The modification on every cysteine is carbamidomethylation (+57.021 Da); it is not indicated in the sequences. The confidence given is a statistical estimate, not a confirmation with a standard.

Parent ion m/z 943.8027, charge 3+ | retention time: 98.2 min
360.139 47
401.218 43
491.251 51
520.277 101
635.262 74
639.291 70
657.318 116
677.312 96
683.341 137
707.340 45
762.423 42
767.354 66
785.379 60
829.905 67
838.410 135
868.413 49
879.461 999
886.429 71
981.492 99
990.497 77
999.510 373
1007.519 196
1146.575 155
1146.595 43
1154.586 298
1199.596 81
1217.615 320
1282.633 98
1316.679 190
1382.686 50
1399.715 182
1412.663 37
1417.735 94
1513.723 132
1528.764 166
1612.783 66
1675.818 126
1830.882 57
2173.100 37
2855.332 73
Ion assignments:
520.277	y4
683.341	y5 +Y
879.461	y7 +PV
1007.519	y8 +Q
1154.586	y9 +F
1412.663	y11 +EE
1513.723	y12 +T
1612.783	y13 +V
1830.882	y15 +FA
2173.100	y18 +QTI
657.318	b6
785.379	b7 +Q
886.429	b8 +T
999.510	b9 +I
1146.575	b10 +F
1217.615	b11 +A
1316.679	b12 +V
1417.735	b13 +T
1675.818	b15 +EE
990.497	y8-NH3
767.354	b7-H2O
868.413	b8-H2O
981.492	b9-H2O
1199.596	b11-H2O
1399.715	b13-H2O
1528.764	b14-H2O
360.139	internal TEE
Leading candidate: LSDNNIQTIFAVTEEFQPVYMELK (firm)
Modified residues: none | Calculated monoisotopic mass: 2828.3942 Da | Backbone bonds with an ion: 13 of 23 | Measured neutral mass: 2828.386 Da | Stretches of unproven order: L1-I6, P18-V19, M21-K24

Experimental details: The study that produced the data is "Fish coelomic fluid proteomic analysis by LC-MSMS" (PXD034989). Digestion: trypsin. The experiment used timsTOF Pro as its mass spectrometer.